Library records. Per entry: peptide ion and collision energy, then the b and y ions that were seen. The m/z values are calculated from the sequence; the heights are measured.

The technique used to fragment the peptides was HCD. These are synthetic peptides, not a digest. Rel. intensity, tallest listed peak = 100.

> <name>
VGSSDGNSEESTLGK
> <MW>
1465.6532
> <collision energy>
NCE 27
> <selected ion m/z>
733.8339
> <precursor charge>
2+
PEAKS
147.113, 15 [y1+] / 157.097, 39 [b2+] / 204.134, 100 [y2+] / 244.129, 33 [b3+] / 317.218, 34 [y3+]
331.161, 6 [b4+] / 418.266, 23 [y4+] / 446.188, 40 [b5+] / 503.210, 9 [b6+] / 505.298, 46 [y5+]
568.757, 8 [y11++] / 612.273, 22 [y12++] / 617.253, 8 [b7+] / 634.341, 44 [y6+] / 655.789, 50 [y13++]
684.300, 55 [y14++] / 763.383, 49 [y7+] / 850.415, 91 [y8+] / 964.458, 28 [y9+] / 1021.480, 99 [y10+]
1136.507, 67 [y11+] / 1223.539, 49 [y12+] / 1263.534, 10 [b13+] / 1310.571, 19 [y13+] / 1367.592, 30 [y14+]
$$$$

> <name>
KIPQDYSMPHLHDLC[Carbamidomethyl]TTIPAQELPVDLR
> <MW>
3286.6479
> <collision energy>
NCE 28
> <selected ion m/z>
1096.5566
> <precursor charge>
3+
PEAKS
175.119, 9 [y1+] / 242.186, 7 [b2+] / 288.203, 61 [y2+] / 403.230, 2 [y3+] / 569.317, 12 [y10++]
582.325, 5 [b5+] / 599.351, 19 [y5+] / 625.859, 2 [y11++] / 712.435, 9 [y6+] / 724.361, 2 [b12++]
781.875, 3 [b13++] / 838.417, 2 [b14++] / 841.478, 4 [y7+] / 918.432, 2 [b15++] / 963.460, 3 [b8+]
969.536, 4 [y8+] / 989.507, 3 [y17++] / 1019.480, 3 [b17++] / 1040.573, 4 [y9+] / 1076.022, 4 [b18++]
1137.626, 100 [y10+] / 1163.105, 5 [y20++] / 1197.572, 2 [b10+] / 1250.710, 5 [y11+] / 1272.141, 2 [y22++]
1310.656, 3 [b11+] / 1345.159, 1 [b23++] / 1351.758, 4 [y12+] / 1353.673, 3 [y23++] / 1452.806, 4 [y13+]
1523.742, 3 [y26++] / 1612.836, 3 [y14+] / 1725.920, 3 [y15+]
$$$$

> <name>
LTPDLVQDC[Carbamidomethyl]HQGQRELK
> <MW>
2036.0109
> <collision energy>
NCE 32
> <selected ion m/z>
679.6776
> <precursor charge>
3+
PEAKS
147.113, 8 [y1+] / 215.139, 24 [b2+] / 260.197, 5 [y2+] / 273.174, 9 [y4++] / 429.743, 1 [y7++]
498.273, 2 [y8++] / 578.288, 14 [y9++] / 635.802, 9 [y10++] / 699.831, 26 [y11++] / 730.421, 8 [y6+]
749.365, 29 [y12++] / 805.907, 45 [y13++] / 824.897, 2 [b14++] / 858.479, 6 [y7+] / 863.420, 37 [y14++]
911.947, 100 [y15++] / 962.471, 2 [y16++] / 995.538, 2 [y8+] / 1155.569, 4 [y9+] / 1270.596, 2 [y10+]
1398.654, 1 [y11+]
$$$$

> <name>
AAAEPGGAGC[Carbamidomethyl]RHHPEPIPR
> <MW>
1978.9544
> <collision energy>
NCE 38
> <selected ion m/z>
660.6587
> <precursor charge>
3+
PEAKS
143.081, 31 [b2+] / 175.119, 9 [y1+] / 214.119, 24 [b3+] / 272.172, 13 [y2+] / 482.309, 41 [y4+]
678.341, 12 [y11++] / 708.404, 37 [y6+] / 742.370, 10 [y13++] / 770.881, 21 [y14++] / 819.408, 100 [y15++]
883.929, 12 [y16++] / 919.447, 9 [y17++]
$$$$

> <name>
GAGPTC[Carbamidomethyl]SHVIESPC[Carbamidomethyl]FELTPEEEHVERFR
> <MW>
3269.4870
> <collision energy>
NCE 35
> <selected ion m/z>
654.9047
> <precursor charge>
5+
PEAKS
129.066, 11 [b2+] / 175.119, 16 [y1+] / 186.087, 5 [b3+] / 283.140, 2 [b4+] / 322.187, 7 [y2+]
384.188, 2 [b5+] / 422.233, 13 [y6++] / 434.193, 3 [b9++] / 443.218, 10 [y10+++] / 478.288, 7 [y3+]
486.754, 12 [y7++] / 490.735, 1 [b10++] / 551.275, 19 [y8++] / 555.256, 5 [b11++] / 598.772, 9 [b12++]
615.797, 13 [y9++] / 647.298, 5 [b13++] / 664.323, 100 [y10++] / 714.847, 30 [y11++] / 727.314, 4 [b14++]
768.309, 5 [b8+] / 771.389, 34 [y12++] / 835.910, 13 [y13++] / 843.458, 5 [y6+] / 867.378, 9 [b9+]
909.444, 17 [y14++] / 972.501, 2 [y7+] / 980.462, 7 [b10+] / 989.460, 5 [y15++] / 1037.986, 2 [y16++]
1101.544, 2 [y8+] / 1109.504, 7 [b11+] / 1196.536, 9 [b12+] / 1327.639, 2 [y10+]
$$$$

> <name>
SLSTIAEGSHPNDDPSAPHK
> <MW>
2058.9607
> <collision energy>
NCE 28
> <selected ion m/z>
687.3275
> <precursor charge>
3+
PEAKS
147.113, 4 [y1+] / 201.123, 42 [b2+] / 270.150, 6 [y5++] / 288.155, 10 [b3+] / 381.224, 16 [y3+]
389.203, 4 [b4+] / 539.252, 5 [y10++] / 636.346, 37 [y6+] / 651.297, 8 [y12++] / 679.808, 24 [y13++]
744.329, 20 [y14++] / 751.373, 9 [y7+] / 779.848, 100 [y15++] / 836.390, 37 [y16++] / 886.914, 28 [y17++]
930.430, 85 [y18++] / 1077.496, 15 [y10+]
$$$$

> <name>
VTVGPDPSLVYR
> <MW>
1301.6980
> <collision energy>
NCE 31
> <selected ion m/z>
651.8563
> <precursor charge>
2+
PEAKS
175.119, 11 [y1+] / 201.123, 43 [b2+] / 338.182, 5 [y2+] / 357.213, 11 [b4+] / 367.713, 14 [y6++]
437.251, 5 [y3+] / 473.753, 37 [y8++] / 502.264, 37 [y9++] / 550.335, 3 [y4+] / 551.798, 17 [y10++]
602.322, 6 [y11++] / 637.367, 4 [y5+] / 734.420, 100 [y6+] / 849.446, 11 [y7+] / 946.499, 39 [y8+]
1003.521, 72 [y9+] / 1102.589, 22 [y10+]
$$$$

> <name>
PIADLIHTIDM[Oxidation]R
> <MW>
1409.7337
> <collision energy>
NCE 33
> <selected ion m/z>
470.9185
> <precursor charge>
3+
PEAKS
175.119, 44 [y1+] / 211.144, 92 [b2+] / 322.154, 100 [y2+] / 380.721, 27 [b7++] / 394.690, 59 [y6++]
397.208, 30 [b4+] / 451.232, 12 [y7++] / 507.774, 14 [y8++] / 510.292, 35 [b5+] / 550.265, 20 [y4+]
565.287, 22 [y9++] / 600.806, 50 [y10++] / 623.376, 16 [b6+] / 651.313, 65 [y5+] / 657.348, 36 [y11++]
788.372, 62 [y6+]
$$$$

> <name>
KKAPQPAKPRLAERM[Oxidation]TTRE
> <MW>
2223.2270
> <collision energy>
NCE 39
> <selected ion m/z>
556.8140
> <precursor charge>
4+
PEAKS
129.102, 100 [b2++] / 148.060, 2 [y1+] / 257.197, 14 [b2+] / 304.162, 2 [y2+] / 328.234, 16 [b3+]
405.200, 17 [y6++] / 405.209, 17 [y3+] / 506.257, 4 [y4+] / 557.970, 26 [y14+++] / 600.656, 7 [y15+++]
633.007, 79 [y16+++] / 656.686, 68 [y17+++] / 699.385, 15 [y18+++] / 708.428, 3 [b13++] / 787.925, 3 [y13++]
836.452, 22 [y14++] / 900.481, 2 [y15++] / 949.007, 4 [y16++]
$$$$

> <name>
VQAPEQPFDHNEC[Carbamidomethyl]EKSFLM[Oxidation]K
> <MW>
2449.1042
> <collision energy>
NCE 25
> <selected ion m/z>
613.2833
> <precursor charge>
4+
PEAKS
147.113, 1 [y1+] / 228.134, 39 [b2+] / 294.148, 1 [y2+] / 299.171, 15 [b3+] / 385.217, 1 [y6++]
407.232, 1 [y3+] / 480.220, 1 [y11+++] / 525.267, 1 [b5+] / 529.754, 1 [y8++] / 599.936, 4 [y14+++]
641.333, 1 [y5+] / 642.622, 1 [y15+++] / 651.297, 1 [y10++] / 653.325, 1 [b6+] / 685.636, 1 [y16+++]
717.987, 59 [y17+++] / 719.826, 2 [y11++] / 741.666, 100 [y18+++] / 769.428, 1 [y6+] / 777.340, 2 [y12++]
784.353, 2 [y19+++] / 850.874, 1 [y13++] / 899.400, 17 [y14++] / 963.430, 2 [y15++] / 1027.951, 2 [y16++]
1058.501, 1 [y8+] / 1076.477, 2 [y17++]
$$$$